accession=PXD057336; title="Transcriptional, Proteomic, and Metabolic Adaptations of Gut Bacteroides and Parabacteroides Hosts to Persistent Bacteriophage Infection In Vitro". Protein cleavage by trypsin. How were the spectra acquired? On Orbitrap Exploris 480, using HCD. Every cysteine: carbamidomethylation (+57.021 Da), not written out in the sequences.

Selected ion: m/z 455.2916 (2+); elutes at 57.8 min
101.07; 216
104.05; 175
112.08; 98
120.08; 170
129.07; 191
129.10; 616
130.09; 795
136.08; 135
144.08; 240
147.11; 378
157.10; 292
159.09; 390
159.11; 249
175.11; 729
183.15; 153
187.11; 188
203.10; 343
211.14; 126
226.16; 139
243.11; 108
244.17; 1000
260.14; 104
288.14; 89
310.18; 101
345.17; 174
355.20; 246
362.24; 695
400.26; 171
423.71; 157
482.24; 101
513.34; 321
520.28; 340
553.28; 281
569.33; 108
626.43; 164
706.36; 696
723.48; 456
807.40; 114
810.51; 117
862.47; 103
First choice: VSPLLGPVK
Confidence in the match: fairly confident
Formula: C43H76N10O11
Backbone bonds with an ion: 6 of 8
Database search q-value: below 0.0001
Neutral mass: 908.569 Da
Order not fixed by the main ion series: G6-V8
Identified fragments: y1-H2O (129.10), y1-NH3 (130.09), y1 (147.11), a2 (159.11), b2 (187.11), y7^2 (362.24), y4 (400.26), y5 (513.34), y6 (626.43), y7 (723.48), y8 (810.51)